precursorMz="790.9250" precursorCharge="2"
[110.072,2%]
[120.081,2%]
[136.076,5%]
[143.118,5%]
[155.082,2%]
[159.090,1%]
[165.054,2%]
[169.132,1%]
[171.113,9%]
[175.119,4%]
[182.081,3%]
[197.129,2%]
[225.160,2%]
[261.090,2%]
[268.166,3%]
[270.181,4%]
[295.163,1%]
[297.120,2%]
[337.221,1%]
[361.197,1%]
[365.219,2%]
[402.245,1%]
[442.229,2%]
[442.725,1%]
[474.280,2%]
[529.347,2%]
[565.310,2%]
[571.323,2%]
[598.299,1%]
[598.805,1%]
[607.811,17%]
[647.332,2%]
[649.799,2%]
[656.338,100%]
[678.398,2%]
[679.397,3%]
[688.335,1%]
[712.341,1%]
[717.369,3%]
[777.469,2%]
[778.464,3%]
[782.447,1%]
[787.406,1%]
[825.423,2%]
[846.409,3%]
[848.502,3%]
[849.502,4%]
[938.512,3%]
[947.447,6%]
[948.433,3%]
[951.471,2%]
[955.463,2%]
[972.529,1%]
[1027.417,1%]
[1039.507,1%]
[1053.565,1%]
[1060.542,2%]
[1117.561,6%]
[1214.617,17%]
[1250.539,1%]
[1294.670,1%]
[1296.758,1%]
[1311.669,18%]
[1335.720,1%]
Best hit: GIVPPGLTENELWR
Confidence: confident, 99%
PTMs: none | Elemental formula: C72H113N19O21 | Theoretical neutral mass: 1579.8358 Da | Precursor mass error: -0.2 ppm | Share of listed intensity explained: 71% | Bond coverage: 10 of 13 | Taxon: Homo sapiens | Residues the ladder does not order: G1-I2, L7-T8, N10-E11
Marked peaks:
[110.072,2%] ?
[120.081,2%] ?
[136.076,5%] ?
[143.118,5%] a2
[155.082,2%] int(PG)
[159.090,1%] imm. W
[165.054,2%] ?
[169.132,1%] int(VP-CO)
[171.113,9%] b2
[175.119,4%] y1
[182.081,3%] ?
[197.129,2%] int(VP)
[225.160,2%] ?
[261.090,2%] ?
[268.166,3%] int(PGL)
[270.181,4%] b3
[295.163,1%] ?
[297.120,2%] ?
[337.221,1%] ?
[361.197,1%] y2
[365.219,2%] int(PPGL)
[402.245,1%] ?
[442.229,2%] ?
[442.725,1%] ?
[474.280,2%] y3
[529.347,2%] ?
[565.310,2%] ?
[571.323,2%] ?
[598.299,1%] ?
[598.805,1%] y10-H2O++
[607.811,17%] y10++
[647.332,2%] y11-H2O++
[649.799,2%] ?
[656.338,100%] y11++
[678.398,2%] ?
[679.397,3%] ?
[688.335,1%] ?
[712.341,1%] ?
[717.369,3%] y5
[777.469,2%] ?
[778.464,3%] ?
[782.447,1%] ?
[787.406,1%] ?
[825.423,2%] ?
[846.409,3%] y6
[848.502,3%] ?
[849.502,4%] ?
[938.512,3%] ?
[947.447,6%] ?
[948.433,3%] ?
[951.471,2%] ?
[955.463,2%] ?
[972.529,1%] ?
[1027.417,1%] ?
[1039.507,1%] ?
[1053.565,1%] ?
[1060.542,2%] y8
[1117.561,6%] y9
[1214.617,17%] y10
[1250.539,1%] ?
[1294.670,1%] ?
[1296.758,1%] ?
[1311.669,18%] y11
[1335.720,1%] ?

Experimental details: The origin of the sample is Homo sapiens. Fragmented using HCD.